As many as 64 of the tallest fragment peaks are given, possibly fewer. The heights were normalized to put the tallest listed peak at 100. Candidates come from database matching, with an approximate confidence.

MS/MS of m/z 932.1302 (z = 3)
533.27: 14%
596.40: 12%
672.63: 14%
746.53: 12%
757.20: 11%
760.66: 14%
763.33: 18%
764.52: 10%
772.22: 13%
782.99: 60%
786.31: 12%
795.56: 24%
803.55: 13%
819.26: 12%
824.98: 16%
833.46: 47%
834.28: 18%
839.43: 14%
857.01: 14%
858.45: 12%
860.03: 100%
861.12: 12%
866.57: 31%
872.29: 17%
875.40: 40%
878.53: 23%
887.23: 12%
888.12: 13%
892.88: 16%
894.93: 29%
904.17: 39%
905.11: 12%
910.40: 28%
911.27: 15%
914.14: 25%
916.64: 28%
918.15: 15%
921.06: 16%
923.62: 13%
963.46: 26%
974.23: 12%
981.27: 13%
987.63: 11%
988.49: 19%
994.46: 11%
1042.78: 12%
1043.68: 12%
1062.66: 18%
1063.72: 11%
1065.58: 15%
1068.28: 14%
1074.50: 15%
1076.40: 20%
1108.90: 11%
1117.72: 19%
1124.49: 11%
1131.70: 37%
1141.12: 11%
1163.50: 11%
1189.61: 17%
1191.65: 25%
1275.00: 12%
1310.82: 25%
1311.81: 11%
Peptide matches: {"(tmt)-ELFSSLGVEC(cam)NVLELDQVDDGAR": "90%"}
Mods: a TMT 6/10/11-plex tag on the N-terminus and carbamidomethylation on C10
Molecular formula: C116[13C]4H193N30[15N]O43S
Precursor error: -0.2 ppm
Matched intensity: 33%
Organism: Homo sapiens
Observed mass: 2793.369 Da
Order not fixed by the main ion series: E1-G7, C10-V12, D16-V18, D19-A22
Marked peaks:
533.27,y5
875.40,y8
988.49,y9
866.57,y15^2
916.64,y16^2
963.46,b7
1062.66,b8
1191.65,b9
782.99,b12^2
839.43,b13^2
904.17,b14^2
1131.70,b18^2
1310.82,b22^2
878.53,a6
1063.72,b8 iso1

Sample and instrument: The sample originates from Homo sapiens. Sample details: fraction: 5. Digestion protease: trypsin. Peptides were fragmented with CID and the spectra were recorded on Orbitrap Fusion Lumos. Fragment m/z values are accurate only to about 0.5.